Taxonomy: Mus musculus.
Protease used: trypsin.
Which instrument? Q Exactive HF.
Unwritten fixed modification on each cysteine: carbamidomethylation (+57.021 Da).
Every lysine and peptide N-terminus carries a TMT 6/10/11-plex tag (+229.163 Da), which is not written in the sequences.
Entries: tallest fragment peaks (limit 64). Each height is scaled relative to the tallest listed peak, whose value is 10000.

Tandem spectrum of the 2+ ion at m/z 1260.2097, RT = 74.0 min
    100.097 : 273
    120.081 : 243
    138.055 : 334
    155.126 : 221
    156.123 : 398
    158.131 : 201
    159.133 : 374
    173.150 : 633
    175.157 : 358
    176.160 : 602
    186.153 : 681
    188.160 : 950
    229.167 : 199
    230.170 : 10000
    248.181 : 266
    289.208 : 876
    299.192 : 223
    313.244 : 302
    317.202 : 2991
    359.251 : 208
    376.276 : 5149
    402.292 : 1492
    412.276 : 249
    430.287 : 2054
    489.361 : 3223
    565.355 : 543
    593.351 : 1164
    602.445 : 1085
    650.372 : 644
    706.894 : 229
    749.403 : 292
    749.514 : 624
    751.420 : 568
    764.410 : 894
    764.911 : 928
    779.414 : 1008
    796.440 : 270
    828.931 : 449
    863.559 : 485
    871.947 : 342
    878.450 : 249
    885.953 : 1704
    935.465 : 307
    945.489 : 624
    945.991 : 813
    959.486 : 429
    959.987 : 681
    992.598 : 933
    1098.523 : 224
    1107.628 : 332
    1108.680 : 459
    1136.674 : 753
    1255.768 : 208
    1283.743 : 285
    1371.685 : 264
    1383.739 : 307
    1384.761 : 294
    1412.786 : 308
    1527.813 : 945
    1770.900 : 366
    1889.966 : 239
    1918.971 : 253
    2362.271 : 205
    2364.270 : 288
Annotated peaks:
- y1, 376.276
- y2, 489.361
- y3, 602.445
- y4, 749.514
- y5, 863.559
- y6, 992.598
- y7, 1107.628
- y9, 1383.739
- b1, 317.202
- b2, 430.287
- b3, 593.351
- b4, 650.372
- b5, 779.414
- b6, 1136.674
- b7, 1283.743
- b8, 1412.786
- b8^2+, 706.894
- b9, 1527.813
- b9^2+, 764.410
- b10^2+, 828.931
- b11, 1770.900
- b11^2+, 885.953
- b12^2+, 959.486
- y1-17, 359.251
- b2-18, 412.276
- a1, 289.208
- a2, 402.292
- a3, 565.355
- a5, 751.420
- a6, 1108.680
- internal KFED, 749.403
- imm(F), 120.081
- whole tag, 230.170
- b9^2+ isotope, 764.911
- b12^2+ isotope, 959.987
Leading candidate: SIYGEKFEDENFILK (0.99)
Modified residues: only the fixed ones; Chemical formula: C109[13C]12H186N21[15N]3O33; Calculated monoisotopic mass: 2518.3928 Da; Precursor error: +4.8 ppm; Intensity explained: 80%; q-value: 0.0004; Organism: Mus musculus; Residues whose order the peaks leave open: none